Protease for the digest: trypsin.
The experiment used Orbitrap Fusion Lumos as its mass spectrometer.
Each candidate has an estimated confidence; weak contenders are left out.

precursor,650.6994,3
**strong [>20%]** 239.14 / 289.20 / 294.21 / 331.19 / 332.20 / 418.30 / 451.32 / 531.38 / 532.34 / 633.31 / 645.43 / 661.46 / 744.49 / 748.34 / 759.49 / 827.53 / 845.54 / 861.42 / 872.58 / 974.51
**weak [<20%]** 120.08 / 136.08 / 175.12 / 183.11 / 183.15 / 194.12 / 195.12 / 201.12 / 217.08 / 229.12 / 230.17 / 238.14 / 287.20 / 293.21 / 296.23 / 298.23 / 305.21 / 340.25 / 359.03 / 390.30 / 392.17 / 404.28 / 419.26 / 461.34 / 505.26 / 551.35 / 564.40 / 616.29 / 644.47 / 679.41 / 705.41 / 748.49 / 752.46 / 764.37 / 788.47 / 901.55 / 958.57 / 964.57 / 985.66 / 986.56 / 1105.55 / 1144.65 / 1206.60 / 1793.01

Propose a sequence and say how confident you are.
[TMTpro]-NLLVTMLIDQLC[Carbamidomethyl]GR
Certainty: almost certain, 99%

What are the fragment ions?
645.43: b3, 532.34: b2, 748.34: y6, 827.53: b5-H2O, 861.42: y7, 845.54: b5, 744.49: b4, 633.31: y5, 974.51: y8, 419.26: b1, 305.21: intact tag, 1206.60: y10, 958.57: b6-H2O, 505.26: y4, 1105.55: y9, 392.17: y3, 175.12: y1, 616.29: y5-NH3